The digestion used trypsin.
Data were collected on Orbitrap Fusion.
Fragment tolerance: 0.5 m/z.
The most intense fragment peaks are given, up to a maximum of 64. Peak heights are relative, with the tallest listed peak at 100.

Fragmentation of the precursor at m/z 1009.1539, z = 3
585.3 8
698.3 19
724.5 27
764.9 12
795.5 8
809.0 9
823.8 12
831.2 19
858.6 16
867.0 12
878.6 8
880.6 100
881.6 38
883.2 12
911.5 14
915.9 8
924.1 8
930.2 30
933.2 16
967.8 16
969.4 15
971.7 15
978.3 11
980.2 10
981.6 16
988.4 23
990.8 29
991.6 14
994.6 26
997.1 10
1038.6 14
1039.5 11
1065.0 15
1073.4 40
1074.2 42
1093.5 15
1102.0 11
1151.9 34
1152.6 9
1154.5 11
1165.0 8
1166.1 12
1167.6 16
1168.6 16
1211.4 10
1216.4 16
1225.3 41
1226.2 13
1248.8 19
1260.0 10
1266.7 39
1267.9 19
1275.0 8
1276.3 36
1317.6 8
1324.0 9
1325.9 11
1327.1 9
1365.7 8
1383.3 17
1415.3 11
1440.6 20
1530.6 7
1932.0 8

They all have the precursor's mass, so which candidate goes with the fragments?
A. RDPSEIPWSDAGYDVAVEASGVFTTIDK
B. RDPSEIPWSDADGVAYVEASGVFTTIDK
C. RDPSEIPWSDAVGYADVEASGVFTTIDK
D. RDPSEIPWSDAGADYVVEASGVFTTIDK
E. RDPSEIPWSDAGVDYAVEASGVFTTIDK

Selected: D, RDPSEIPWSDAGADYVVEASGVFTTIDK. How many b and y ions does each candidate match? 20 for A, 20 for B, 20 for C, 23 for D and 20 for E.

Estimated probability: 0.99
Labelled peaks:
585.3: b5
698.3: b6
724.5: y6
764.9: y14 2+
795.5: b7
831.2: b15 2+
880.6: y8 or b16 2+
930.2: b17 2+
981.6: b8
994.6: b18 2+
1038.6: y10
1039.5: y10 13C
1073.4: b20 2+
1102.0: b21 2+
1151.9: b22 2+
1165.0: y22 2+
1167.6: y11
1225.3: b23 2+
1248.8: y12-H2O
1266.7: y12
1267.9: y12 13C
1440.6: b27 2+